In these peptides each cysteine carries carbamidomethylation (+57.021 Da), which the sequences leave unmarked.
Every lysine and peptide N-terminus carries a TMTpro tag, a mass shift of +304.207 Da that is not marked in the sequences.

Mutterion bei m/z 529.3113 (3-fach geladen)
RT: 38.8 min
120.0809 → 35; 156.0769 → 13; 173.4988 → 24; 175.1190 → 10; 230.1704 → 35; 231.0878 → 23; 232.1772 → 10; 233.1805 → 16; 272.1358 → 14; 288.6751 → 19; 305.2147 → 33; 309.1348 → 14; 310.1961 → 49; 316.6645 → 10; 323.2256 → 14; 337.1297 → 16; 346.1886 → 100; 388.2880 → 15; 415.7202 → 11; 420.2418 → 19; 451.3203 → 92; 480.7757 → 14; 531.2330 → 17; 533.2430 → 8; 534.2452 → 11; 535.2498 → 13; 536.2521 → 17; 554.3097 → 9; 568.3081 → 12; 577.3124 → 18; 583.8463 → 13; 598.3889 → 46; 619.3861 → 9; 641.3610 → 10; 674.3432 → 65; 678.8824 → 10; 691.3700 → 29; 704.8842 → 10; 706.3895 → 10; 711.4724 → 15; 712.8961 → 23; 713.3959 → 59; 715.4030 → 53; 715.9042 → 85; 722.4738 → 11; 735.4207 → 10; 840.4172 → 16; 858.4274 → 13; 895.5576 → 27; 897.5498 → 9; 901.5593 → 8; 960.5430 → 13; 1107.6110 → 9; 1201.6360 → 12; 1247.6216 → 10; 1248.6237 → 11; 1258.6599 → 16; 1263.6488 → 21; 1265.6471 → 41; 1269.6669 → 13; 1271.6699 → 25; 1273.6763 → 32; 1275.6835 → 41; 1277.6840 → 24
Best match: DRDPSLFK (prob. 0.99)
Modified residues: only the fixed ones; Elemental formula: C59[13C]14H118N14[15N]4O20; Theoretical neutral mass: 1584.9121 Da; Error: -0.0 ppm; Intensity explained: 35%; Backbone bonds with an ion: 6 of 7; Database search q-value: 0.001
Peak labels: immonium F at 120.08, b2++ at 288.68, intact tag at 305.21, b3++ at 346.19, b1+ at 420.24, y1+ at 451.32, b7++ at 568.31, y7++ at 583.85, y2+ at 598.39, b3-NH3+ at 674.34, b3+ at 691.37, y3+ at 711.47, b5-NH3+ at 858.43, y5+ at 895.56

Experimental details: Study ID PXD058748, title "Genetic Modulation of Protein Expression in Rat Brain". This one is from Rattus norvegicus. The sample: material: whole brain. The digestion used trypsin. Fragmentation: HCD; instrument: Orbitrap Fusion.